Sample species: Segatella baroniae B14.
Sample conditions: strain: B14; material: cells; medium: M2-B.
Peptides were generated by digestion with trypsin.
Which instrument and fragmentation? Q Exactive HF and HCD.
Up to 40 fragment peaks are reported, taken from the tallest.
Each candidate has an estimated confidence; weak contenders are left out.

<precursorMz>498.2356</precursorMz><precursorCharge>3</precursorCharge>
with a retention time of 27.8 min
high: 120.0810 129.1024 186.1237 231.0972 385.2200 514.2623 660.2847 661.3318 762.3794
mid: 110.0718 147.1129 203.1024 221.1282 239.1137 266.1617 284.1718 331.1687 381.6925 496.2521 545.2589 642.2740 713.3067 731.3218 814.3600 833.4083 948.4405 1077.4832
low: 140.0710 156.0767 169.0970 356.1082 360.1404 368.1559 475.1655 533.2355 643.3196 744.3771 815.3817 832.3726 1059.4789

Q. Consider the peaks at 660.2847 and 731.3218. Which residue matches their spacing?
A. The gap amounts to 71.0371; the matching residue is alanine (A) at residue mass 71.0371.

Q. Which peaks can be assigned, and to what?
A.
y1 +K: 147.1129
y2 +H: 284.1718
y3 +T: 385.2200
y4 +E: 514.2623
y5 +F: 661.3318
y5²⁺: 331.1687
y6 +T: 762.3794
y6²⁺: 381.6925
y7 +A: 833.4083
y8 +D: 948.4405
y9 +E: 1077.4832
b2 +GK: 186.1237
b5 +TEE: 545.2589
b6 +D: 660.2847
b7 +A: 731.3218
b8 +T: 832.3726
y1-H2O: 129.1024
y2-H2O: 266.1617
y4-H2O: 496.2521
y5-H2O: 643.3196
y9-H2O: 1059.4789
b2-NH3: 169.0970
b6-H2O: 642.2740
b7-H2O: 713.3067
b8-H2O: 814.3600
int TE-CO: 203.1024
int TE: 231.0972
int TH: 239.1137
int TEE: 360.1404
int ETH: 368.1559
int TEED: 475.1655
imm. H: 110.0718
imm. F: 120.0810

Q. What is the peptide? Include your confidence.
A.
- GKTEEDATFETHK (0.99)